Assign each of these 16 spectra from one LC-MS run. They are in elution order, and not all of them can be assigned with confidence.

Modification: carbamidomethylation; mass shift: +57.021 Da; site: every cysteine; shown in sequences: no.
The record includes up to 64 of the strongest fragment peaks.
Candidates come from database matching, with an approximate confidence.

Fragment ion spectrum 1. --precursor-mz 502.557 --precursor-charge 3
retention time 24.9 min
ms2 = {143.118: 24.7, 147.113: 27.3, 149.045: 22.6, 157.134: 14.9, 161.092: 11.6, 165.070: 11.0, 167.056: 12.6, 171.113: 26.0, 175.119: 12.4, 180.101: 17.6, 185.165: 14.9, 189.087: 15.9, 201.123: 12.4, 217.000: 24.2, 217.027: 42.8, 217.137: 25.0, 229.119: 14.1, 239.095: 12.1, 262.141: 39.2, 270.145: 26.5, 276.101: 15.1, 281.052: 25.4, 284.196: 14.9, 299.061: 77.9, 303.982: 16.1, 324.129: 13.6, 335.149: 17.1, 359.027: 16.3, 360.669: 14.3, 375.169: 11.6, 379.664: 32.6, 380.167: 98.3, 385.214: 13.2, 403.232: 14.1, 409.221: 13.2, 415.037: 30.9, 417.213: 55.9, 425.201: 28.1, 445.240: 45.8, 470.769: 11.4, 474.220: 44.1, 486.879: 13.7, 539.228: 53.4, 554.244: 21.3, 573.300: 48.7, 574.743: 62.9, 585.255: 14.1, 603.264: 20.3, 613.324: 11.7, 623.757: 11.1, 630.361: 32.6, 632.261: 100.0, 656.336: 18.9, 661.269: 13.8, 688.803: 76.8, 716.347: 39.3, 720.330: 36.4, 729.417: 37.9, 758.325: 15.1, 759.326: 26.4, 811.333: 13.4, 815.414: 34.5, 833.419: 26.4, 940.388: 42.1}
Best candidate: GALDAHEQEEYDK at M+1 (prob. 99%)
Fragment annotation:
- y1, 147.11
- y2, 262.14
- internal DAH, 324.13
- y3, 425.20
- y8++, 539.23
- y4, 554.24
- y9++, 574.74
- y10-NH3++, 623.76
- y10++, 632.26
- y11++, 688.80
- y6, 811.33
- y7, 940.39

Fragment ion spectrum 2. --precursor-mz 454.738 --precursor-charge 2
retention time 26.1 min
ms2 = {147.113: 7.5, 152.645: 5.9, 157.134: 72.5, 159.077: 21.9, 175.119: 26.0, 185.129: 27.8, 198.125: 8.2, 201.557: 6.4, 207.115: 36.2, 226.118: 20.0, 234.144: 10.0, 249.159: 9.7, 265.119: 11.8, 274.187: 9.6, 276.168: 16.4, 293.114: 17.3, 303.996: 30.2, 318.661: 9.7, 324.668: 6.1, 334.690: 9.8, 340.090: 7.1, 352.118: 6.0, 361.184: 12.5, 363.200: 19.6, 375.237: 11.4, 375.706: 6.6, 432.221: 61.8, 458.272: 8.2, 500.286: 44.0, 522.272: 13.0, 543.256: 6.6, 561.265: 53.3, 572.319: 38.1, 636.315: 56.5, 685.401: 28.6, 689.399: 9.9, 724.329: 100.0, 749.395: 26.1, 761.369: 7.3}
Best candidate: SALNM[Oxidation]VTR at M+1 (prob. 99%)
Fragment annotation:
- b2, 159.08
- y1, 175.12
- y2, 276.17
- y5++, 318.66
- y3, 375.24
- y4-CH4SO, 458.27
- y4, 522.27
- y5-CH4SO, 572.32
- y5, 636.32
- y6-CH4SO, 685.40
- y6, 749.40

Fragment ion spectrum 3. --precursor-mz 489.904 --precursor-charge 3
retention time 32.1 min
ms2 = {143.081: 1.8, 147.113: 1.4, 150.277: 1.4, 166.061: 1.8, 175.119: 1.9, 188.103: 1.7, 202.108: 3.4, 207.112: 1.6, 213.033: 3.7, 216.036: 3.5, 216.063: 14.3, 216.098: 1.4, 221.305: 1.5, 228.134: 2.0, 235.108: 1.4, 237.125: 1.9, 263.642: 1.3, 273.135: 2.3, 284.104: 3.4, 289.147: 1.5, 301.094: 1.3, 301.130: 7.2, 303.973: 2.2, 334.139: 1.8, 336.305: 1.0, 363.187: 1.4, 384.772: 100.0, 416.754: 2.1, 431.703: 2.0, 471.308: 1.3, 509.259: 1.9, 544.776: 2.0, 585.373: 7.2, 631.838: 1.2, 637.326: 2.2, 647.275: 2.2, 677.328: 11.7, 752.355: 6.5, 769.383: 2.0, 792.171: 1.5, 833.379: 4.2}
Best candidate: NTYAALSVM[Oxidation]HSEK at M+1 (prob. 85%)
Fragment annotation:
- y1, 147.11
- a2, 188.10
- b2, 216.10
- y3, 363.19
- y9++, 509.26
- y10++, 544.78
- y5, 647.28
- y7-CH4SO, 769.38
- y7, 833.38

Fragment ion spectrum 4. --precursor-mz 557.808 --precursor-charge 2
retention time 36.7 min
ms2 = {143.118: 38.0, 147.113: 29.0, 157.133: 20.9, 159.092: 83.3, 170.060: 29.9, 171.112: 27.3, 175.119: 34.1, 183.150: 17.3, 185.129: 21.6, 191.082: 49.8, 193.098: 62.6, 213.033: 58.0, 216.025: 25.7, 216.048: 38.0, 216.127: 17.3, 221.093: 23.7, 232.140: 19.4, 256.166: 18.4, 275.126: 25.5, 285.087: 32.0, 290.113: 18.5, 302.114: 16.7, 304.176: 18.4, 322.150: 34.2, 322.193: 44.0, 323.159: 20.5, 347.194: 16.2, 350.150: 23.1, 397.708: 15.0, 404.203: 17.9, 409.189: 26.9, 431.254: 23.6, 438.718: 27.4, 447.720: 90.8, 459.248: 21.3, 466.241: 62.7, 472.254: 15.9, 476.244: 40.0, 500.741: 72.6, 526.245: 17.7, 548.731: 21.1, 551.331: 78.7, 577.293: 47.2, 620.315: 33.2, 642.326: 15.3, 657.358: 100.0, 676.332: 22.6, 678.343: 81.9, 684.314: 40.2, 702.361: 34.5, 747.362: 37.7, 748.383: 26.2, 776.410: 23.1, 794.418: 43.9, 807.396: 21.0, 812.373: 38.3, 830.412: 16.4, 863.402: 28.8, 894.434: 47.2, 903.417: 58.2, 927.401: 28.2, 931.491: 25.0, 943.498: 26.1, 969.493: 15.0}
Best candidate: AVLQAFHAEK at M+1 (prob. 55%)
Fragment annotation:
- a2, 143.12
- y1, 147.11
- b2, 171.11
- y3, 347.19
- y4-H2O, 466.24
- y8++, 472.25
- y6, 702.36
- y7, 830.41
- y8, 943.50

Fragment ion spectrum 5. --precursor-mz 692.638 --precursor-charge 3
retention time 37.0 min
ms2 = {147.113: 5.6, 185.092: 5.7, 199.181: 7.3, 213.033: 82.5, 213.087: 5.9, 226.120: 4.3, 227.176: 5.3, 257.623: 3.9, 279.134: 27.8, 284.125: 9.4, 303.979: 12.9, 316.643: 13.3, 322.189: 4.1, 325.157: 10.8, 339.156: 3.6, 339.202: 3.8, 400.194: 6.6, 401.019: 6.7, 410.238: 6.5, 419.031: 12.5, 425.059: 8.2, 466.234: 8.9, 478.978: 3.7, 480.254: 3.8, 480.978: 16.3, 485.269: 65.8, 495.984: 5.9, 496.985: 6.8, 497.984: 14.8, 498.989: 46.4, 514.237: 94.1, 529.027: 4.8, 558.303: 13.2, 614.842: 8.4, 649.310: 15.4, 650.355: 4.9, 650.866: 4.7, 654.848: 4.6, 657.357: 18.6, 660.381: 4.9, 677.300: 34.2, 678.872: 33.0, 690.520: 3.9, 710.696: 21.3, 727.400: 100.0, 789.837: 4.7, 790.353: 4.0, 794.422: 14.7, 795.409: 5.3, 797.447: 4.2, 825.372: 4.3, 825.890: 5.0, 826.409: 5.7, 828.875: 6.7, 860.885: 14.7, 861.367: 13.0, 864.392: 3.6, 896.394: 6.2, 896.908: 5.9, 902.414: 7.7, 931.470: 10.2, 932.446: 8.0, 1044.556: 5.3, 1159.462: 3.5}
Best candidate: DPAAAAGM[Oxidation]TREEYEEYQK at M+1 (prob. 55%)
Fragment annotation:
- y1, 147.11
- a2, 185.09
- b2, 213.09
- b3, 284.13
- y12++, 789.84
- y13++, 825.37
- y14-CH4SO++, 828.88
- y14++, 860.89
- y15-CH4SO++, 864.39
- y15++, 896.39

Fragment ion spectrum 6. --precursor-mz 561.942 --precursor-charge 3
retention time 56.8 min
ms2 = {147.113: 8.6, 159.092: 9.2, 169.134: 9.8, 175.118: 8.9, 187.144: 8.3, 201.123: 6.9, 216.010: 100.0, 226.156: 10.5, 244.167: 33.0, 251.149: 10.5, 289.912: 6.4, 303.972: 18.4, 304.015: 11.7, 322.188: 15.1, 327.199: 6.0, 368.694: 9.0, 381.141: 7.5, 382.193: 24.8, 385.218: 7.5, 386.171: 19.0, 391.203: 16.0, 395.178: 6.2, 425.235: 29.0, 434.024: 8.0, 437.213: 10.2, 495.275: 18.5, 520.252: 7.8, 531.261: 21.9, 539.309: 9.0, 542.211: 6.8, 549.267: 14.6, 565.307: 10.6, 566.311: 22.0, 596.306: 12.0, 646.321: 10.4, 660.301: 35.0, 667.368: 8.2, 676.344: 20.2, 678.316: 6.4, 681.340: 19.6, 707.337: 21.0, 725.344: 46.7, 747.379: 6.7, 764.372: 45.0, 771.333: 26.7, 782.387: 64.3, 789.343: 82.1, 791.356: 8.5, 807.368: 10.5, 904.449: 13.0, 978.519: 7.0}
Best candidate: unidentified

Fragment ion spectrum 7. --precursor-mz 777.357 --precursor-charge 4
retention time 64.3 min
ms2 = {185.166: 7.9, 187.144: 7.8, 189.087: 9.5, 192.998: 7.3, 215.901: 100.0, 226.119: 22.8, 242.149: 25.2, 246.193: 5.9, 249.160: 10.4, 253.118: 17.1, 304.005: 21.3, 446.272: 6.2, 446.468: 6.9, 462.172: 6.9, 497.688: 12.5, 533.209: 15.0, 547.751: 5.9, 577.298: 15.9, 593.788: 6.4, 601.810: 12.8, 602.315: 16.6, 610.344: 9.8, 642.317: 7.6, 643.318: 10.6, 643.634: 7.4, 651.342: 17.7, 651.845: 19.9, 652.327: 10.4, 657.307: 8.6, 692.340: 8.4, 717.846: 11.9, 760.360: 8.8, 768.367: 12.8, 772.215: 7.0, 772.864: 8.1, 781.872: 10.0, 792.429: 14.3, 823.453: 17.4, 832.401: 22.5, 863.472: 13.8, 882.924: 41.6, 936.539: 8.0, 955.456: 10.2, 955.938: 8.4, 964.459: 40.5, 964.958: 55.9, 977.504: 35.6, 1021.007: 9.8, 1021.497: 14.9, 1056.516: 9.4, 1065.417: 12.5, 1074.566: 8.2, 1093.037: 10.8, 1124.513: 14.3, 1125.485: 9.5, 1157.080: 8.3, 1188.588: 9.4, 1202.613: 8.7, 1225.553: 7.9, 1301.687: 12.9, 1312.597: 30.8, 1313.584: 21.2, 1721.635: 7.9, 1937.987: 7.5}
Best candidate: STSQDEM[Oxidation]GAAAIYTTQMDDHLGGVAVQHR at M+1 (prob. 90%)
Fragment annotation:
- b2, 189.09
- y5, 610.34
- y12++, 652.33
- y13++, 717.85
- y14++, 781.87
- y8, 823.45
- y15++, 832.40
- y16++, 882.92
- y9, 936.54
- y17-H2O++, 955.46
- y17-NH3++, 955.94
- y17++, 964.46
- y17++ iso1, 964.96
- y18++, 1021.01
- y19++, 1056.52
- b11, 1065.42

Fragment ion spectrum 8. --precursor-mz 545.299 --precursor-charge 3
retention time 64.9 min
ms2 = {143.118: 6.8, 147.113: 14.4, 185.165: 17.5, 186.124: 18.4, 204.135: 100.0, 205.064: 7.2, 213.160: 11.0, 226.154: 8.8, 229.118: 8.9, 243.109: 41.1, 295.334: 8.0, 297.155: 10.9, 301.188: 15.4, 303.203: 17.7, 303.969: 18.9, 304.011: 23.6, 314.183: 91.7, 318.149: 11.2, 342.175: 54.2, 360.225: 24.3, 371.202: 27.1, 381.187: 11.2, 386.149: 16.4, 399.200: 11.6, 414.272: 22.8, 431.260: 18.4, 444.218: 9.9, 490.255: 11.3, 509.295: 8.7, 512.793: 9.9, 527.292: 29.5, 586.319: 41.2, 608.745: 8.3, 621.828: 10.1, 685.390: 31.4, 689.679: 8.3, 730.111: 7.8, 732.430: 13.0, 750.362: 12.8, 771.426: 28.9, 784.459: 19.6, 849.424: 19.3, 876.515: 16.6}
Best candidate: THM[Oxidation]PLPGVVVGDIGPK at M+1 (prob. 99%)
Fragment annotation:
- y1, 147.11
- y2-H2O, 226.15
- y3, 301.19
- b3, 386.15
- y4, 414.27
- y6, 586.32
- y7, 685.39
- b7, 750.36
- y8, 784.46
- b8, 849.42

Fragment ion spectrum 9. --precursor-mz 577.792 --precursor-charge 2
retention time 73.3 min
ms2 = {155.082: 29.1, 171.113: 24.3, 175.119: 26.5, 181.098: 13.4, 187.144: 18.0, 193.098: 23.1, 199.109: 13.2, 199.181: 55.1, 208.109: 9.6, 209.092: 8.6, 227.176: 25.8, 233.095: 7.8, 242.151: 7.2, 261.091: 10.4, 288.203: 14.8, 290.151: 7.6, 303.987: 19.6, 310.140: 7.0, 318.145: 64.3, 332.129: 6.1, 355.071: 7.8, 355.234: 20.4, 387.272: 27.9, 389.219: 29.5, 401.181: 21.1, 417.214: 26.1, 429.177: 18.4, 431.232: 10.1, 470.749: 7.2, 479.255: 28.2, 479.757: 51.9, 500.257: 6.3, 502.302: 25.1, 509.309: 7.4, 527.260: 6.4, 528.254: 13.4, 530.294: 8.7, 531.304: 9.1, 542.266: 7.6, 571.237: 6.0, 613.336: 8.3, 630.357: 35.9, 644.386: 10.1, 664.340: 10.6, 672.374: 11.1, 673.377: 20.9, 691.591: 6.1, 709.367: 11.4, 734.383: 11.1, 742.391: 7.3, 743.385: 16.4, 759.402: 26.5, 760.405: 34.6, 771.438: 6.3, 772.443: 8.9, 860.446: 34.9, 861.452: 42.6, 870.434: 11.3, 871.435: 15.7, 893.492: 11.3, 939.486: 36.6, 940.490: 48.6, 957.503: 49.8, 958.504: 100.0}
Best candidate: none found

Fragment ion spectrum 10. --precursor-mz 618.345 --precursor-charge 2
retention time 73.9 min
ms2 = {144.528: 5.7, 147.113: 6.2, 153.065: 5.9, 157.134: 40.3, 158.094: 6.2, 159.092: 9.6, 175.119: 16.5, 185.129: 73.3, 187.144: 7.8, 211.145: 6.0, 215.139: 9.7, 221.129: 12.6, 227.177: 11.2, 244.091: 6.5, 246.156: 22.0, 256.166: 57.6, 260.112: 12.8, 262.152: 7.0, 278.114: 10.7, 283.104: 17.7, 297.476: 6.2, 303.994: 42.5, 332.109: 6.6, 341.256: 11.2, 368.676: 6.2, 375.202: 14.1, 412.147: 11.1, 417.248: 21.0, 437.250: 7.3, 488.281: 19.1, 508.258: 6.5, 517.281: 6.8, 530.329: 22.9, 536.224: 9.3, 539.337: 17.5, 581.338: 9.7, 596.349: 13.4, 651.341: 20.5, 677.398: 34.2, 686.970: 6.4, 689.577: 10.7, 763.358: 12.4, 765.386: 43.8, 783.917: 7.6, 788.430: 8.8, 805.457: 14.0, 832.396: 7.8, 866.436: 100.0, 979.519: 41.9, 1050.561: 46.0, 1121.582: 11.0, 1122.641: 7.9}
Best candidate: LAALTNYLEAR at M+1 (prob. 99%)
Fragment annotation:
- a2, 157.13
- y1-NH3, 158.09
- y1, 175.12
- b2, 185.13
- internal LT-CO, 187.14
- internal LT, 215.14
- y2, 246.16
- b3, 256.17
- internal NY, 278.11
- y3, 375.20
- y4, 488.28
- y5, 651.34
- y6, 765.39
- y7, 866.44
- y8, 979.52
- y9, 1050.56
- y10, 1121.58

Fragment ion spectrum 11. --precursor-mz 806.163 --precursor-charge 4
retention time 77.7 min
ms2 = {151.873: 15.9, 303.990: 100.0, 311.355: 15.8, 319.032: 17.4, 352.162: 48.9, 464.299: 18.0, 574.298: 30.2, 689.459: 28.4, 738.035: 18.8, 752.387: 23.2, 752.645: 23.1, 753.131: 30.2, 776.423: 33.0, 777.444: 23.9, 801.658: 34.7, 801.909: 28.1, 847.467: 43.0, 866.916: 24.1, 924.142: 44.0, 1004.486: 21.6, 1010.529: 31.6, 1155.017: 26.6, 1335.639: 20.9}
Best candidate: VDHVALTATHEETTQVLEVHYAPYVEIR at M+1 (prob. 90%)
Fragment annotation:
- b3, 352.16
- y9++, 574.30
- y26++++, 752.39
- y6, 776.42
- precursor-NH3++++, 801.66
- precursor-NH3++++ iso1, 801.91
- y7, 847.47
- y24+++, 924.14
- y8, 1010.53

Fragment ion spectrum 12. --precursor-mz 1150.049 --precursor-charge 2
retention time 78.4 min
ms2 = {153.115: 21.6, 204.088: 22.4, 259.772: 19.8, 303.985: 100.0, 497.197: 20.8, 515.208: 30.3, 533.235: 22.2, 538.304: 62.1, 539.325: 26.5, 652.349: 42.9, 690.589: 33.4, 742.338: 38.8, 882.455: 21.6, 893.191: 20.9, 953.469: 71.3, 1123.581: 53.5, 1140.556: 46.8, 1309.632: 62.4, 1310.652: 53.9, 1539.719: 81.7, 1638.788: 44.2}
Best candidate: QSTNTQVTEGEGIATENPFFK at M+1 (prob. 90%)
Fragment annotation:
- b5-NH3, 515.21
- y4, 538.30
- y5, 652.35
- b7-NH3, 742.34
- y8, 953.47
- y10, 1123.58
- precursor-H2O++, 1140.56
- y12, 1309.63
- y14, 1539.72
- y15, 1638.79

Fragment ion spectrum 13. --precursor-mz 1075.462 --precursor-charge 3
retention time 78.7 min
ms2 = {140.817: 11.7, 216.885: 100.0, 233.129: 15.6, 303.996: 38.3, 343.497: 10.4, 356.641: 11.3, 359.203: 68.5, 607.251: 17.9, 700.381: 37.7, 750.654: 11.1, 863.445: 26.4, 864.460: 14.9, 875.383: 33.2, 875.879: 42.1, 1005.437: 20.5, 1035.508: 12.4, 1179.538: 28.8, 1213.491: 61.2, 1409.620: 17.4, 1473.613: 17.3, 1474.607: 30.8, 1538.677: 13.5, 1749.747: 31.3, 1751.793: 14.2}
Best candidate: YNM[Oxidation]RPEDYQPYPDDGWGSGDYPMLPSR at M+2 (prob. 90%)
Fragment annotation:
- y3, 359.20
- b9++, 607.25
- y6, 700.38
- y7, 863.45
- y16++, 875.38
- y16++ iso1, 875.88
- y18++, 1005.44
- y11, 1179.54
- b9, 1213.49
- b11-CH4SO, 1409.62
- b11, 1473.61
- b11 iso1, 1474.61
- y16, 1749.75

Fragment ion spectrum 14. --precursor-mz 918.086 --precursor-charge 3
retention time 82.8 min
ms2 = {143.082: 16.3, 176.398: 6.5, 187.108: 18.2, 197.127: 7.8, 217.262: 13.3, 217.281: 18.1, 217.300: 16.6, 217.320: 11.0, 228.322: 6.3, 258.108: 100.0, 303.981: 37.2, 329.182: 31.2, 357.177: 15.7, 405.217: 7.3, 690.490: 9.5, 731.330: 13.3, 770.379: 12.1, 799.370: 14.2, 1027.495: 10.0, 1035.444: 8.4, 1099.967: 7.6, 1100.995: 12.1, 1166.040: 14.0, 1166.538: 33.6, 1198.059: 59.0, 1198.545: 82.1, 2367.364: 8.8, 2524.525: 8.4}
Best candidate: AADVPVEFEEFHLSEVQNM[Oxidation]ASEEK at M+1 (prob. 60%)
Fragment annotation:
- b2, 143.08
- b3, 258.11
- a4, 329.18
- b4, 357.18
- y17++, 1035.44
- y18++, 1099.97
- y20-CH4SO++, 1166.04
- y20-CH4SO++ iso1, 1166.54
- y20++, 1198.06

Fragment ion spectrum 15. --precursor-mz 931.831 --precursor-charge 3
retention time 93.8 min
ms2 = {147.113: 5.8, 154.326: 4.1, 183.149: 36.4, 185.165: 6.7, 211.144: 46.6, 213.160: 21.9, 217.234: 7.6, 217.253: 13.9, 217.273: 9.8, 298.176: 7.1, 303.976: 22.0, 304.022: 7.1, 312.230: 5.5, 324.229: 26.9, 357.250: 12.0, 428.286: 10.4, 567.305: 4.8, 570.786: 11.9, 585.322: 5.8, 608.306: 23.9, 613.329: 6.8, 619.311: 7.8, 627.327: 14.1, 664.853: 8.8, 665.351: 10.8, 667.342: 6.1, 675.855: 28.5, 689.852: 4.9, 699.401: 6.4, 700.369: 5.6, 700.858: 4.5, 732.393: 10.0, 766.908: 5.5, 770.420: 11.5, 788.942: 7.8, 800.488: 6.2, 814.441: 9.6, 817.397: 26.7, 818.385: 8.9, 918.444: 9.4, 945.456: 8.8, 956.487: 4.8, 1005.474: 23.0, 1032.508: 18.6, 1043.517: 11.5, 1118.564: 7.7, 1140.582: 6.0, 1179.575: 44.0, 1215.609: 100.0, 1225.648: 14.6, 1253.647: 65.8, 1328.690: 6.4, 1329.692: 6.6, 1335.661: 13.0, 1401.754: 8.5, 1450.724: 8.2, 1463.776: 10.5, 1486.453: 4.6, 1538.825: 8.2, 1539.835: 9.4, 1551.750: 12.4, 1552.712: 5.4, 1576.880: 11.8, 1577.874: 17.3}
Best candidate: LTQDNRVESPIPILPLSTPDVETEK at M+2 (prob. 99%)
Fragment annotation:
- y1, 147.11
- internal PI-CO, 183.15
- internal PI, 211.14
- internal SPI, 298.18
- internal IPI, 324.23
- b10++, 570.79
- y11++, 608.31
- b11++, 627.33
- y12++, 664.85
- y12++ iso1, 665.35
- b12-NH3++, 667.34
- b12++, 675.86
- b13++, 732.39
- b14++, 788.94
- y7, 817.40
- y8, 918.44
- b8, 956.49
- y9, 1005.47
- b9, 1043.52
- y10, 1118.56
- b10, 1140.58
- y11, 1215.61
- a11, 1225.65
- b11, 1253.65
- y12, 1328.69
- y12 iso1, 1329.69
- b13, 1463.78
- y14, 1538.83
- y14 iso1, 1539.84
- b14, 1576.88
- b14 iso1, 1577.87

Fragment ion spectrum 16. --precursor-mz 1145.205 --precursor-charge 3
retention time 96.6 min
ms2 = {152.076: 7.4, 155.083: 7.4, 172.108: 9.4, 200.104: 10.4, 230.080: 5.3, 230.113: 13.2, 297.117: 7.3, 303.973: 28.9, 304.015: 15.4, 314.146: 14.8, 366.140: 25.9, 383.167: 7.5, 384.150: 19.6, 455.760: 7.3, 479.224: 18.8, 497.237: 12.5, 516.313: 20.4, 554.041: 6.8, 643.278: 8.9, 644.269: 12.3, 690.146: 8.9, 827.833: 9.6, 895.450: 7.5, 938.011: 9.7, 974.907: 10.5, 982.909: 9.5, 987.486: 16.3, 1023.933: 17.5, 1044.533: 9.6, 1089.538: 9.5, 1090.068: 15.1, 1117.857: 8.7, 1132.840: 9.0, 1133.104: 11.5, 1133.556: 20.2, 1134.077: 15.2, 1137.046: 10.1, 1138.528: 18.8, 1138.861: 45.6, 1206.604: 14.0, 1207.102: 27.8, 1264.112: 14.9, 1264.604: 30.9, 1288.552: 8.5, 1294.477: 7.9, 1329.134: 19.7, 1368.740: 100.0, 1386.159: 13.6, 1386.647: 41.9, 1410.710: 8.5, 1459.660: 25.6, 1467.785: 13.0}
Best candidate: QANSLM[Oxidation]DEDFSSSEAQAHVPEVEGILDLAGGAK at M+2 (prob. 90%)
Fragment annotation:
- a2, 172.11
- b2, 200.10
- b3-NH3, 297.12
- b3, 314.15
- b4-H2O, 383.17
- b4-NH3, 384.15
- b5-NH3, 497.24
- y6, 516.31
- b6-H2O, 643.28
- b6-NH3, 644.27
- y19++, 938.01
- b18++, 982.91
- b19-NH3++, 1023.93
- y22++, 1089.54
- precursor-H2O+++, 1138.53
- precursor-NH3+++, 1138.86
- y24++, 1206.60
- y24++ iso1, 1207.10
- y25++, 1264.11
- y25++ iso1, 1264.60
- y14, 1368.74
- y27++, 1386.16
- y28++, 1459.66
- y15, 1467.79

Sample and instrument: The sample was sourced from Danio rerio. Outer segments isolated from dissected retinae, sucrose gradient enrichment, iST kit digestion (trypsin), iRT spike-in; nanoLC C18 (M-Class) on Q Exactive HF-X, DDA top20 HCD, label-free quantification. The protease used was trypsin. Acquired with HCD fragmentation.